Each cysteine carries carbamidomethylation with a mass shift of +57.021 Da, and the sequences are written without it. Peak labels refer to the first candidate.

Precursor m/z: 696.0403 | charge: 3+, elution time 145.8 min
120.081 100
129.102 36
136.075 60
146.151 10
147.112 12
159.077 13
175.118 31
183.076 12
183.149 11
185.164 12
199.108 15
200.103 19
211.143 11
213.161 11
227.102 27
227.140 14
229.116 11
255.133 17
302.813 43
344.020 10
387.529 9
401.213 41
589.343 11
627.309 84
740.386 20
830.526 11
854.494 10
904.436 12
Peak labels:
| m/z | ion |
|---|---|
| 136.075 | imm. Y |
| 175.118 | y(1) |
| 227.140 | b(4)-17^2 |
| 401.213 | y(3) |
| 627.309 | y(5) |
| 740.386 | y(6) |
| 854.494 | b(8) |
Candidate: KIVELAEALDTYIPEPER
Confidence: probable
Modified residues: none; Molecular formula: C94H152N22O31; Monoisotopic mass: 2085.0994 Da; Mass error: -0.2 ppm; Intensity explained: 39%; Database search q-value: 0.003; From protein: Elongation factor Tu (tufB, B4F1I0); Protein positions: 188-205; Protein's organism: Proteus mirabilis; Precursor neutral mass: 2085.099 Da; Cleavage: one end was not made by the enzyme; Residues the ladder does not order: K1-A8, L9-Y12, P14-E15, P16-E17

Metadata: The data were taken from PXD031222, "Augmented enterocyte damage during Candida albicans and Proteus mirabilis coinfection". Organisms in this study: Candida albicans and Proteus mirabilis HI4320. Conditions of this sample: strain: HI4320; medium: KBM cell culture medium; treatment: none (unconditioned medium); time: 5 h. Digest: trypsin. Instrument of acquisition: Q Exactive HF.